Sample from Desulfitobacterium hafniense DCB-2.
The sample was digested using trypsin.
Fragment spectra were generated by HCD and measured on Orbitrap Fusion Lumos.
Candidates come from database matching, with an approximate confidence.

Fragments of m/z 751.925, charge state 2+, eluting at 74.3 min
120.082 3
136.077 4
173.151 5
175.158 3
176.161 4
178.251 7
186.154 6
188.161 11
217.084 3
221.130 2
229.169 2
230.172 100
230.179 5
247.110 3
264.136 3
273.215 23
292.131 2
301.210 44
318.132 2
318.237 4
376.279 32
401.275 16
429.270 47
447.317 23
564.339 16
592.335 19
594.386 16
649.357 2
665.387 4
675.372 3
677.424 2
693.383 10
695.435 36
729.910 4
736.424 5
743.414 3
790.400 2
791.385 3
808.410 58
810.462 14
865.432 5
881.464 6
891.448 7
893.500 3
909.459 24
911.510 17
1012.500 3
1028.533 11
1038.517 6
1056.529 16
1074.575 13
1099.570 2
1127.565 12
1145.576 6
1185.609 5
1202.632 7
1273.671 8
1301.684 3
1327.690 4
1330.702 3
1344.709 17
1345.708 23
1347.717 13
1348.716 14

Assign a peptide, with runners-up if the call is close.
[+229.1629]-AQYTDTFAK[+229.1629]
Conf.: 0.99

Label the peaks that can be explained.
imm. F = 120.082; imm. Y = 136.077; internal TD = 217.084; tag ion = 230.172; internal QY-CO = 264.136; a1 = 273.215; internal QY = 292.131; b1 = 301.210; internal TDT = 318.132; y1 = 376.279; a2 = 401.275; b2 = 429.270; y2 = 447.317; a3 = 564.339; b3 = 592.335; y3 = 594.386; a4 = 665.387; b4-H2O = 675.372; y4-H2O = 677.424; b4 = 693.383; y4 = 695.435; precursor-NH3²⁺ = 743.414; b5-H2O = 790.400; b5-NH3 = 791.385; b5 = 808.410; y5 = 810.462; a6 = 881.464; b6-H2O = 891.448; y6-H2O = 893.500; b6 = 909.459; y6 = 911.510; a7 = 1028.533; b7-H2O = 1038.517; b7 = 1056.529; y7 = 1074.575; a8 = 1099.570; b8 = 1127.565; y8-NH3 = 1185.609; y8 = 1202.632